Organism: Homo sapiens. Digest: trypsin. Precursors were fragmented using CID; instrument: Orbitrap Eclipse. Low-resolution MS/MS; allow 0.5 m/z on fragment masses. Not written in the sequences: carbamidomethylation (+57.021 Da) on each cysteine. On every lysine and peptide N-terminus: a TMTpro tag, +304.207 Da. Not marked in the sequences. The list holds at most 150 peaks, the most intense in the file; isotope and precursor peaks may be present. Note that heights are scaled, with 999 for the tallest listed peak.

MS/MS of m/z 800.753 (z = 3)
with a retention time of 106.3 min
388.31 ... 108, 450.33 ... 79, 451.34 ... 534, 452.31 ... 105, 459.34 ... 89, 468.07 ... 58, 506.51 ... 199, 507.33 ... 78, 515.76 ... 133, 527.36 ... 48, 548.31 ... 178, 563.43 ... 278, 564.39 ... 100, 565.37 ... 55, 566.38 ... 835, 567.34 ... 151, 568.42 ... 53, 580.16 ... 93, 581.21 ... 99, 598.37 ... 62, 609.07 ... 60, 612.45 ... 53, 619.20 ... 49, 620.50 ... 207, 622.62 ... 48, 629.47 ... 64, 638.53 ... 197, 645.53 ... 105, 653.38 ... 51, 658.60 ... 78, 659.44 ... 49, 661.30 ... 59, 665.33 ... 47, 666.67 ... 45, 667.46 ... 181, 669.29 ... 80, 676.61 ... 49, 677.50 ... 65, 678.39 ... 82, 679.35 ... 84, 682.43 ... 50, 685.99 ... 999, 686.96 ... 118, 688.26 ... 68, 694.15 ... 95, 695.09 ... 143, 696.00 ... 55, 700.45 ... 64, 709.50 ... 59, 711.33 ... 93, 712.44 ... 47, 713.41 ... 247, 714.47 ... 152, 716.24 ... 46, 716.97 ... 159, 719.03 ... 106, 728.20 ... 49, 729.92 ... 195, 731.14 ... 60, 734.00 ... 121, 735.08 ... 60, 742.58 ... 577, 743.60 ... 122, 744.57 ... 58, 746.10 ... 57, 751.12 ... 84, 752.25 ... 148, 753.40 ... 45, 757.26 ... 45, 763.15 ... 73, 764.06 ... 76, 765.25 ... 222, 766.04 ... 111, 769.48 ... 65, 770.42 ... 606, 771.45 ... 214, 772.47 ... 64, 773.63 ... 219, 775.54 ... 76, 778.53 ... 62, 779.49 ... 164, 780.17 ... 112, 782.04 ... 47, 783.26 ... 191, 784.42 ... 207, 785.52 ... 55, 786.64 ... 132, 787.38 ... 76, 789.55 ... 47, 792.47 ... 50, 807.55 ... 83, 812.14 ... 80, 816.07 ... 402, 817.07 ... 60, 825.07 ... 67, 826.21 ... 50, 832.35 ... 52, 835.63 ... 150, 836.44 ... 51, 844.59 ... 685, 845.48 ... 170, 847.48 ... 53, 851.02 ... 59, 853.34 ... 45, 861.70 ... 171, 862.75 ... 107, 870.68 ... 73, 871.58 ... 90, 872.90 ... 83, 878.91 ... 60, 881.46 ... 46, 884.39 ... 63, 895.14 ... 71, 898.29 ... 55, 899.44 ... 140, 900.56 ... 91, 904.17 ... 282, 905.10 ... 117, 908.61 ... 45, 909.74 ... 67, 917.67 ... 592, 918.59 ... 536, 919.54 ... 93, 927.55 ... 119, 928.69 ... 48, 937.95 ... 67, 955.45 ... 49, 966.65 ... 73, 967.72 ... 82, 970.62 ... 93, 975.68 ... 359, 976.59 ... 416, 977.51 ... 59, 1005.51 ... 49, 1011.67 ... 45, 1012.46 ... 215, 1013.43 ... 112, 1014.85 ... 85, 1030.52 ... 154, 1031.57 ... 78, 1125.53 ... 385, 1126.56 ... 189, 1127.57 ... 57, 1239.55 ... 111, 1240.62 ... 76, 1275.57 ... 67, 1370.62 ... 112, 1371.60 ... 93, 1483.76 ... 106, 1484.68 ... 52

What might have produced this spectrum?
STSGFDIINMLM[Oxidation]GFDK
Probability: 0.99

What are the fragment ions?
451.34 (y1), 452.31 (y1+i), 459.34 (y5^2), 515.76 (y6^2), 548.31 (y2-H2O), 563.43 (b8^2), 566.38 (y2), 567.34 (y2+i), 620.50 (b9^2), 638.53 (y8^2), 685.99 (b10^2), 695.09 (y9^2), 713.41 (y3), 742.58 (b11^2), 770.42 (y4), 771.45 (y4+i), 784.42 (b5), 785.52 (b5+i), 816.07 (b12^2), 844.59 (b13^2), 881.46 (b6-H2O), 899.44 (b6), 900.56 (b6+i), 917.67 (y5 or b14^2), 975.68 (b15^2), 1012.46 (b7 or y6-H2O), 1030.52 (y6), 1031.57 (y6+i), 1125.53 (b8), 1126.56 (b8+i), 1275.57 (y8), 1370.62 (b10), 1371.60 (b10+i), 1483.76 (b11), 1484.68 (b11+i)

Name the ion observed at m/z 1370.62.
Assignment for m/z 1370.62: b10, i.e. the first 10 residues (STSGFDIINM), charge 1+.

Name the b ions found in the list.
b5, b6, b8, b9, b10, b11, b12, b13 and b15.

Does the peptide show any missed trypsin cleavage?
It has none.